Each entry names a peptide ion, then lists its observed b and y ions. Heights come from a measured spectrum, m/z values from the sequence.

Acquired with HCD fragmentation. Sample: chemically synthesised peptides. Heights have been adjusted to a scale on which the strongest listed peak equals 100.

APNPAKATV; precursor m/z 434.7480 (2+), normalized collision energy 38
586.356 -> I=100 = y6
169.097 -> I=73 = b2
418.266 -> I=59 = y4
283.140 -> I=37 = b3
118.086 -> I=27 = y1
219.134 -> I=27 = y2
293.682 -> I=24 = y6^2
489.303 -> I=22 = y5
700.399 -> I=14 = y7
380.193 -> I=8 = b4
399.229 -> I=7 = y8^2
579.325 -> I=7 = b6
290.171 -> I=5 = y3
650.362 -> I=2 = b7

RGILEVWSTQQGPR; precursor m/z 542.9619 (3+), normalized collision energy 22
668.409 -> I=100 = b6
773.390 -> I=60 = y7
569.341 -> I=38 = b5
329.193 -> I=29 = y3
480.238 -> I=28 = y8^2
686.358 -> I=28 = y6
457.252 -> I=26 = y4
585.310 -> I=23 = y5
854.488 -> I=23 = b7
959.469 -> I=18 = y8
427.748 -> I=15 = b7^2
387.199 -> I=10 = y7^2
272.172 -> I=8 = y2
343.683 -> I=8 = y6^2
649.846 -> I=8 = b11^2
941.520 -> I=8 = b8
471.264 -> I=7 = b8^2
678.357 -> I=7 = b12^2
1042.568 -> I=3 = b9
440.298 -> I=2 = b4
529.773 -> I=2 = y9^2

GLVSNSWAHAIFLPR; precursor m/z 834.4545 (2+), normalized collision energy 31
853.504 -> I=100 = y7
924.541 -> I=93 = y8
699.867 -> I=70 = y12^2
716.445 -> I=61 = y6
1110.621 -> I=53 = y9
1398.728 -> I=50 = y12
749.402 -> I=48 = y13^2
272.172 -> I=46 = y2
532.324 -> I=45 = y4
1197.653 -> I=41 = y10
645.408 -> I=40 = y5
385.256 -> I=29 = y3
171.113 -> I=25 = b2
270.181 -> I=23 = b3
1311.696 -> I=23 = y11
1023.501 -> I=19 = b10
656.352 -> I=17 = y11^2
952.464 -> I=17 = b9
599.330 -> I=16 = y10^2
427.256 -> I=14 = y7^2
1136.585 -> I=14 = b11
1283.653 -> I=14 = b12
175.119 -> I=11 = y1
1396.737 -> I=10 = b13
357.213 -> I=9 = b4
555.814 -> I=8 = y9^2
1497.796 -> I=7 = y13
558.288 -> I=6 = b6
815.405 -> I=6 = b8
471.256 -> I=2 = b5

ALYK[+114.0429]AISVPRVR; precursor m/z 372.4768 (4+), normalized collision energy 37
449.285 -> I=100 = y8^2
413.767 -> I=41 = y7^2
357.224 -> I=39 = y6^2
527.341 -> I=33 = y4
713.442 -> I=29 = y6
175.119 -> I=26 = y1
185.128 -> I=24 = b2
264.174 -> I=19 = y4^2
570.354 -> I=11 = y9^2
897.563 -> I=7 = y8
274.187 -> I=6 = y2
313.708 -> I=6 = y5^2
626.410 -> I=5 = y5
826.526 -> I=5 = y7
651.886 -> I=2 = y10^2
430.288 -> I=1 = y3
590.330 -> I=1 = b4

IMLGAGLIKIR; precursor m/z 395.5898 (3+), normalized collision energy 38
827.546 -> I=100 = y8
529.382 -> I=63 = y4
416.298 -> I=57 = y3
699.488 -> I=51 = y6
175.119 -> I=39 = y1
770.525 -> I=22 = y7
350.247 -> I=19 = y6^2
288.203 -> I=17 = y2
414.277 -> I=17 = y8^2
245.132 -> I=15 = b2
642.466 -> I=14 = y5
385.766 -> I=12 = y7^2
940.630 -> I=10 = y9
265.195 -> I=6 = y4^2
321.737 -> I=4 = y5^2
470.819 -> I=3 = y9^2

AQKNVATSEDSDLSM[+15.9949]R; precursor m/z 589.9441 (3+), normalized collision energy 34
409.186 -> I=100 = y3
839.356 -> I=90 = y7
522.270 -> I=80 = y4
724.329 -> I=76 = y6
637.297 -> I=60 = y5
541.309 -> I=43 = b5
612.346 -> I=40 = b6
200.103 -> I=38 = b2
968.399 -> I=27 = y8
442.241 -> I=25 = b4
175.119 -> I=22 = y1
1055.431 -> I=22 = y9
713.394 -> I=19 = b7
322.154 -> I=15 = y2
1156.479 -> I=11 = y10
784.865 -> I=8 = y14^2
800.426 -> I=8 = b8
357.201 -> I=7 = b7^2
328.198 -> I=6 = b3
261.639 -> I=4 = y4^2
306.677 -> I=4 = b6^2
362.668 -> I=4 = y6^2
1246.555 -> I=4 = b12
522.751 -> I=3 = b10^2
1044.496 -> I=3 = b10
271.158 -> I=2 = b5^2
400.717 -> I=2 = b8^2
929.469 -> I=2 = b9
1227.516 -> I=2 = y11
205.097 -> I=1 = y3^2
465.238 -> I=1 = b9^2
528.219 -> I=1 = y9^2

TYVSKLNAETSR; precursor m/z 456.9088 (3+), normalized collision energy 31
790.405 -> I=100 = y7
677.321 -> I=92 = y6
503.270 -> I=78 = y9^2
552.804 -> I=58 = y10^2
459.754 -> I=50 = y8^2
503.764 -> I=37 = b9^2
563.278 -> I=33 = y5
265.118 -> I=29 = b2
492.241 -> I=22 = y4
363.199 -> I=21 = y3
1005.532 -> I=16 = y9
918.500 -> I=12 = y8
634.336 -> I=11 = y11^2
1006.520 -> I=8 = b9
175.119 -> I=7 = y1
262.151 -> I=5 = y2

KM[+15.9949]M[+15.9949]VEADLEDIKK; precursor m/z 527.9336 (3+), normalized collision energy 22
373.226 -> I=100 = y6^2
632.361 -> I=79 = y5
837.348 -> I=79 = b7
727.349 -> I=66 = y12^2
466.258 -> I=47 = y8^2
503.319 -> I=42 = y4
651.284 -> I=41 = b5
419.178 -> I=39 = b7^2
860.472 -> I=33 = y7
430.740 -> I=32 = y7^2
326.146 -> I=31 = b5^2
745.445 -> I=30 = y6
931.509 -> I=27 = y8
147.113 -> I=19 = y1
361.664 -> I=19 = b6^2
388.292 -> I=17 = y3
475.720 -> I=16 = b8^2
597.755 -> I=16 = b10^2
722.321 -> I=16 = b6
540.241 -> I=12 = b9^2
950.432 -> I=10 = b8
275.208 -> I=9 = y2
316.684 -> I=8 = y5^2
530.780 -> I=8 = y9^2
1307.586 -> I=8 = b11
653.832 -> I=6 = y11^2
1194.502 -> I=6 = b10
718.344 -> I=5 = b12^2
252.163 -> I=4 = y4^2
423.173 -> I=4 = b3
194.650 -> I=3 = y3^2
261.624 -> I=2 = b4^2
276.138 -> I=2 = b2
1060.552 -> I=2 = y9
1079.475 -> I=2 = b9